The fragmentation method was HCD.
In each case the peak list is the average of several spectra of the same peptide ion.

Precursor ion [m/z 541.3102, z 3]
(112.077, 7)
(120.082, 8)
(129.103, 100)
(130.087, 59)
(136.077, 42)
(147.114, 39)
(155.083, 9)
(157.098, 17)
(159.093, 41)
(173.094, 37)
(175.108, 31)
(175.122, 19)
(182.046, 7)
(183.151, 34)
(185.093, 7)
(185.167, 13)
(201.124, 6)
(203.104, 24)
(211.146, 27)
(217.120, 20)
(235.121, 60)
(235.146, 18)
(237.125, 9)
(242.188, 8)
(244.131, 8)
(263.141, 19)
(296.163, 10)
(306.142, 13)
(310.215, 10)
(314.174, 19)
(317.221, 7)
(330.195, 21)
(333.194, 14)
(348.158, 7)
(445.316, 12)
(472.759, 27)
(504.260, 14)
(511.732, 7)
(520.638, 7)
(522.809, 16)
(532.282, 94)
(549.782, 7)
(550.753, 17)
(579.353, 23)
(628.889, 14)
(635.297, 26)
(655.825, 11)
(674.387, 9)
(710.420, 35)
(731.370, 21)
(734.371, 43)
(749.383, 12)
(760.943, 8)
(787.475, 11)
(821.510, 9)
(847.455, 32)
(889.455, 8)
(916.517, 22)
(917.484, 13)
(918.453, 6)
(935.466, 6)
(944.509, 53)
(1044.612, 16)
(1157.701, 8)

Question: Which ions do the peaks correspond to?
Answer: y1 at 147.114, y3 at 317.221, y4 at 445.316, y6 at 674.387, y7 at 787.475, y8 at 916.517, y9 at 1044.612, y9^2 at 522.809, y10 at 1157.701, y10^2 at 579.353, y11^2 at 628.889, y12^2 at 710.420, y13^2 at 760.943, b2 at 203.104, y1-18 at 129.103, y1-17 at 130.087, y2-18 at 242.188, b2-18 at 185.093, b3-18 at 348.158, a2 at 175.108, Imm-Y at 136.077

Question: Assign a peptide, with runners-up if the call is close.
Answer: TTYVIKELNDKGIK 99%

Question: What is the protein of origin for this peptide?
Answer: D-galactose/methyl-galactoside binding periplasmic protein MglB (mglB, P0AEE5), residues 182 to 195.